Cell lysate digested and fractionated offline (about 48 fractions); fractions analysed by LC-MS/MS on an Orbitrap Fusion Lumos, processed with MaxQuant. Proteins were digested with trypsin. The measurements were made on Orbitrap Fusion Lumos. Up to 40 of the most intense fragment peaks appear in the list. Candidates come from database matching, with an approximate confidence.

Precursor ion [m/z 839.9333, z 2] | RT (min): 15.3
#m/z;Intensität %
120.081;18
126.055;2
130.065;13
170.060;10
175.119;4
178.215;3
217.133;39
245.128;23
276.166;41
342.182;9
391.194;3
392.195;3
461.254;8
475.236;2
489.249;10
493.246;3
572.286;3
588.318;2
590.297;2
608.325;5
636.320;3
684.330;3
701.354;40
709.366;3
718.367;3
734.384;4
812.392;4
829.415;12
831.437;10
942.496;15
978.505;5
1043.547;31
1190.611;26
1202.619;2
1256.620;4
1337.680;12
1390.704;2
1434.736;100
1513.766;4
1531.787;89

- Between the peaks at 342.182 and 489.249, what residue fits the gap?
  Gap 147.067: phenylalanine (F), residue mass 147.068.

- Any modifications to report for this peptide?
  No, nothing to report.

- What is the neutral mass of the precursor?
  Neutral mass = 2 × (m/z − 1.00728) = 1677.852 Da.

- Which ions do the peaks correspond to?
  imm F at 120.081 | y1+ at 175.119 | a2+ at 217.133 | b2+ at 245.128 | y2+ at 276.166 | b3+ at 342.182 | y3+ at 391.194 | internal-PFF at 392.195 | a4+ at 461.254 | b4+ at 489.249 | internal-PFFT at 493.246 | internal-PPFFT at 590.297 | a5+ at 608.325 | b5+ at 636.320 | y6-NH3+ at 684.330 | y6+ at 701.354 | internal-PFFTLQ at 734.384 | y7-NH3+ at 812.392 | y7+ at 829.415 | y8+ at 942.496 | b8+ at 978.505 | y9+ at 1043.547 | y10+ at 1190.611 | y11+ at 1337.680 | y12+ at 1434.736 | y13-H2O+ at 1513.766 | y13+ at 1531.787

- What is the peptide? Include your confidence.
  - FPPFFTLQPNVDTR, probability 0.99

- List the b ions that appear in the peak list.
  b2, b3, b4, b5 and b8.